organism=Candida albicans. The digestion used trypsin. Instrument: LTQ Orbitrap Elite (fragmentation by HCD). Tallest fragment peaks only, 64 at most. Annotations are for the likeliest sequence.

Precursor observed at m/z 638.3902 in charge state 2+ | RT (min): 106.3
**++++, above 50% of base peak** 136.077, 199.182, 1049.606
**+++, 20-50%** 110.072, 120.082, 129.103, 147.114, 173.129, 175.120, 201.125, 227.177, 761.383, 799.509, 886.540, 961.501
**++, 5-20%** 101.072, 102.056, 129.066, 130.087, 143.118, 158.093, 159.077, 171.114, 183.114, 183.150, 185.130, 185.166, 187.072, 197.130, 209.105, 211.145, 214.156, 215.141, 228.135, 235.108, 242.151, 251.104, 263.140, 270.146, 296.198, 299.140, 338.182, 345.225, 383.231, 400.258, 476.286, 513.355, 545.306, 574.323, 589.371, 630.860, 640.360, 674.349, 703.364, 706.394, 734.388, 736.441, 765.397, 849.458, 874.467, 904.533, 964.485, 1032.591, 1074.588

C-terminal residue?
Arginine (R).

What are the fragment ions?
y1 +R: 175.120
y4 +TSI: 476.286
y5 +I: 589.371
y7 +PL: 799.509
y7(2+): 400.258
y8 +S: 886.540
y9 +Y: 1049.606
b2 +II: 227.177
b5 +YSP: 574.323
y1-NH3: 158.093
a2: 199.182
imm. Y: 136.077

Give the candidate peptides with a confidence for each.
IIYSPLITSIR 0.99
Likely co-fragmented peptide: LSISISEAEVAR, charge 2, m/z 637.85; its peaks: b2 201.125, y3 345.225, y5 545.306, y6 674.349, y7 761.383, y8 874.467, y9 961.501, y10 1074.588